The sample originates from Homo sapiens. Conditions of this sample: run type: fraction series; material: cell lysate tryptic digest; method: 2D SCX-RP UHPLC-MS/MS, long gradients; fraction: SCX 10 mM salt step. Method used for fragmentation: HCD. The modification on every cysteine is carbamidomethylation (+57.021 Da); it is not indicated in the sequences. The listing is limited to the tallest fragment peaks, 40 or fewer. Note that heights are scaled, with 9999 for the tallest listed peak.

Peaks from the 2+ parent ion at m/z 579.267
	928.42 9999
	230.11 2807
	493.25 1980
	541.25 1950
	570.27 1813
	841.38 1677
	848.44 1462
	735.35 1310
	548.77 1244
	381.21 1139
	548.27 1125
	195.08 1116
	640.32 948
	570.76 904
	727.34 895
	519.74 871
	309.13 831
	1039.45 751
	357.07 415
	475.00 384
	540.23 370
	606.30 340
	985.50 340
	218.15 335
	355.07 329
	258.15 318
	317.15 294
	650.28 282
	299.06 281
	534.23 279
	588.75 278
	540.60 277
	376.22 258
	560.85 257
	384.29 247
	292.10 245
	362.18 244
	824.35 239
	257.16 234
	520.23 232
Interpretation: TQSNSVCYAK (confident, 99%)
Chemical formula: C47H76N14O18S
Cleavages seen: 7 of 9
Source protein: Bifunctional purine biosynthesis protein ATIC (ATIC, P31939)
Residues: 428-437
Order not fixed by the main ion series: T1-Q2, A9-K10
Fragment matches: y(2) (218.15); b(2) (230.11); b(3) (317.15); y(3) (381.21); y(9)-H2O^2 (519.74); y(9)-NH3^2 (520.23); y(4) (541.25); y(5) (640.32); y(6) (727.34); y(7) (841.38); y(8) (928.42); y(9)-NH3 (1039.45)